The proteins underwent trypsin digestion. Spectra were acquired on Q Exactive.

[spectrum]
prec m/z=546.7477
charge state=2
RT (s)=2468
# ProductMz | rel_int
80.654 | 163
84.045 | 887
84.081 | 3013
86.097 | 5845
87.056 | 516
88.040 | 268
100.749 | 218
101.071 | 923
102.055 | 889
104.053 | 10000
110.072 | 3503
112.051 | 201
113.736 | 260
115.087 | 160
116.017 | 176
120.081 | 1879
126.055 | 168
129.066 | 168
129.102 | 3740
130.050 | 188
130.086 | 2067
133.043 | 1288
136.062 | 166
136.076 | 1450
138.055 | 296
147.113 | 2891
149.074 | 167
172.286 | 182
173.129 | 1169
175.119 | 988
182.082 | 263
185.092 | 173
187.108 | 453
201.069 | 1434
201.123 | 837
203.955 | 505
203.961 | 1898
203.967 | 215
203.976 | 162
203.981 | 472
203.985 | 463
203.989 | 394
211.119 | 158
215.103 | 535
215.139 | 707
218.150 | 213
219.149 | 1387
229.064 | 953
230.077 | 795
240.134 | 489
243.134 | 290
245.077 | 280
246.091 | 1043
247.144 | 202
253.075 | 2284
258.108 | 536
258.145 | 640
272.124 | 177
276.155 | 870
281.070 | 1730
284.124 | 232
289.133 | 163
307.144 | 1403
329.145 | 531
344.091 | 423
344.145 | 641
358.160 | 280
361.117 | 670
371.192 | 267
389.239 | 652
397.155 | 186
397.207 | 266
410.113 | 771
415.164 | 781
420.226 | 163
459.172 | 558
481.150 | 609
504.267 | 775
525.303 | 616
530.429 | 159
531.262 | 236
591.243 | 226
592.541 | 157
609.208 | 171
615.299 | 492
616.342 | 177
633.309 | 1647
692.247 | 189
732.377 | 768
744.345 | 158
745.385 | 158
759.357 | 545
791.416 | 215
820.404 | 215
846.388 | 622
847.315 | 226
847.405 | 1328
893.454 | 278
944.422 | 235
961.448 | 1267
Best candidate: MNDVEDIEK, 0.99
Mods: none | Precursor mass error: +0.3 ppm | Cleavages seen: 8 of 8 | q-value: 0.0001 | Observed mass: 1091.481 Da
Peak labels:
mz,ion
104.053,immonium M
86.097,immonium L/I
129.102,y1-H2O+
84.081,immonium K-NH3
147.113,y1+
130.086,y1-NH3+
633.309,y5+
847.405,y7+
961.448,y8+
246.091,b2+
229.064,b2-NH3+
102.055,immonium E
84.045,immonium E-H2O
276.155,y2+
504.267,y4+
732.377,y6+
361.117,b3+
389.239,y3+
344.145,DVE internal
258.145,y2-H2O+
459.172,DVED internal
329.145,NDV internal
87.056,immonium N
615.299,y5-H2O+
344.091,b3-NH3+
358.160,EDI internal
88.040,immonium D
944.422,y8-NH3+